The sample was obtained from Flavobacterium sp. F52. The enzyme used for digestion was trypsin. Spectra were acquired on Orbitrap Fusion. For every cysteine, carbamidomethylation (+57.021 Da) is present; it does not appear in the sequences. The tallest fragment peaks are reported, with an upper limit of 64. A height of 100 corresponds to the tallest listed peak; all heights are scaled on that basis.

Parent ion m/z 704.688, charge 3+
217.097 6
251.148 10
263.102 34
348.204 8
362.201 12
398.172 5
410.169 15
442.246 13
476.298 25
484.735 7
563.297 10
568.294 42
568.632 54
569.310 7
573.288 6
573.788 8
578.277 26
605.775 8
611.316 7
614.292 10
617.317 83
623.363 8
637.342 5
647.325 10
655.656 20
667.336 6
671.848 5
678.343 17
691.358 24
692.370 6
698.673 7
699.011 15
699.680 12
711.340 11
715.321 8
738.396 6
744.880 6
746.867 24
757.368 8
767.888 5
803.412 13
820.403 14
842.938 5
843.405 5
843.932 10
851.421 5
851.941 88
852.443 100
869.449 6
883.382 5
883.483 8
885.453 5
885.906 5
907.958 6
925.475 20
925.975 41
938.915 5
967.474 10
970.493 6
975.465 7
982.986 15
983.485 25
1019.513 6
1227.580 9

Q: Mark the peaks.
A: [(362.201, "y3 +SQK"), (578.277, "y5 +SE"), (691.358, "y6 +L"), (820.403, "y7 +E"), (967.474, "y8 +F"), (1227.580, "y10 +PY"), (614.292, "y10(2+)"), (678.343, "y11(2+) +K"), (746.867, "y12(2+) +H"), (803.412, "y13(2+) +I"), (851.941, "y14(2+) +P"), (568.294, "y14(3+)"), (925.475, "y15(2+) +F"), (617.317, "y15(3+)"), (982.986, "y16(2+) +D"), (655.656, "y16(3+)"), (263.102, "b2 +FD"), (410.169, "b3 +F"), (757.368, "b6 +PIH"), (885.453, "b7 +K"), (573.288, "b9(2+) +PY"), (711.340, "b11(2+) +FE"), (767.888, "b12(2+) +L"), (983.485, "b16(2+)"), (605.775, "y10-NH3(2+)"), (842.938, "y14-H2O(2+)"), (698.673, "precursor-H2O(3+)"), (699.011, "precursor-NH3(3+)"), (251.148, "int IH"), (348.204, "int PIH"), (476.298, "int PIHK"), (568.632, "y14(3+)+i"), (573.788, "b9(2+)+i"), (852.443, "y14(2+)+i"), (925.975, "y15(2+)+i")]

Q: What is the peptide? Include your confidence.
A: FDFPIHKPYFELSESQK
Match probability: 99%
Other contenders: none in contention